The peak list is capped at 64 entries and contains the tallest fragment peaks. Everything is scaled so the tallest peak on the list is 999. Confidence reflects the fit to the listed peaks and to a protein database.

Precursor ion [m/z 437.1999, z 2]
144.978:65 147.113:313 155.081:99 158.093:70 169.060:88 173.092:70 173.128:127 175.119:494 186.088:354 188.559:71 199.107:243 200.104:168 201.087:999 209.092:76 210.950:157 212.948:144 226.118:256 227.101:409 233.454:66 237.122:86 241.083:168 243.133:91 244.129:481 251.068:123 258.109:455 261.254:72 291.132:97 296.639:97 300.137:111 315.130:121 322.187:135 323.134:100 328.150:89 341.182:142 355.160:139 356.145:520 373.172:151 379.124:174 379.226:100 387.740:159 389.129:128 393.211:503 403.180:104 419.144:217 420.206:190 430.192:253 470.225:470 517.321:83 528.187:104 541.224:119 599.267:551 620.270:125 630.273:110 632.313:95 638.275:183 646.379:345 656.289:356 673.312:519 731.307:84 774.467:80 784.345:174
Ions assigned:
y6 630.27
b2 +KD 244.13
b3 +P 341.18
b4 +E 470.23
b5 +E 599.27
b5(2+) 300.14
b6 +G 656.29
b7 +Q 784.35
y2-H2O 200.10
y2-NH3 201.09
y3-NH3 258.11
b2-H2O 226.12
b2-NH3 227.10
b5-H2O(2+) 291.13
b6-H2O 638.28
int(EGQ) 315.13
int(PEE) 356.15
int(PEEGQ) 541.22
Top hit: KDPEEGQA (confidence 98%)
Modifications: none
Chemical formula: C35H56N10O16
Calculated monoisotopic mass: 872.3876 Da
Cleavages seen: 6 of 7
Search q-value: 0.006

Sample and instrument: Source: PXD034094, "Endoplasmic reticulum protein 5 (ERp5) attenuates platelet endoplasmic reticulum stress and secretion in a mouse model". The sample derives from Mus musculus. Experimental condition: genotype: wild type; material: platelet releasate; treatment: thrombin 0.5 U/ml; time: 5 min; sex: male. The protease used was trypsin. MS2 spectra: HCD, acquired on Q Exactive HF.